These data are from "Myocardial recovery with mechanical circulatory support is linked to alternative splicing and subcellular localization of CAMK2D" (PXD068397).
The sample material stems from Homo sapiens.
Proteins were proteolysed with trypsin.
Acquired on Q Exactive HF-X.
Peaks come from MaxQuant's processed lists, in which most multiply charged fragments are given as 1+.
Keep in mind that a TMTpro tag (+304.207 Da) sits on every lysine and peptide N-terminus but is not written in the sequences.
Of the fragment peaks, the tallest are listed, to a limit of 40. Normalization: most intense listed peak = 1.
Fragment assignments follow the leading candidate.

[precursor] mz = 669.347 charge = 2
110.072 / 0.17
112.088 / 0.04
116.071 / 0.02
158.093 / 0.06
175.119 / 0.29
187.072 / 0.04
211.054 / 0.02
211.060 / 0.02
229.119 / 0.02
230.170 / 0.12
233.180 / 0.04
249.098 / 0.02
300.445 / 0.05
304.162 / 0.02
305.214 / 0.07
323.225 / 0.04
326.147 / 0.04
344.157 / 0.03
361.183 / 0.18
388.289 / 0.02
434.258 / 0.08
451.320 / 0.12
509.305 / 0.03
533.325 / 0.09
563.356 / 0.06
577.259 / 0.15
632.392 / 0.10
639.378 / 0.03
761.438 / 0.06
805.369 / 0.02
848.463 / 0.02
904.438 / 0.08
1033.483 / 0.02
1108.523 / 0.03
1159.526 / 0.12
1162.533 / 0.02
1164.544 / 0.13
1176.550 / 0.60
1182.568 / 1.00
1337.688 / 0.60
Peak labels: 112.088 is immonium R-NH3, 158.093 is y1-NH3, 175.119 is y1, 304.162 is y2, 305.214 is whole tag, 344.157 is y3-NH3, 361.183 is y3, 434.258 is b1, 533.325 is b2, 577.259 is y5, 632.392 is b3, 761.438 is b4, 805.369 is y7, 848.463 is b5, 904.438 is y8, 1337.688 is p
Rank 1: EVVESEGER
Estimated probability: 99%
Also possible: n/a
Formula: C49[13C]7H93N13[15N]2O22 | Calculated mass: 1336.6795 Da | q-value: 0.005 | Organism: Homo sapiens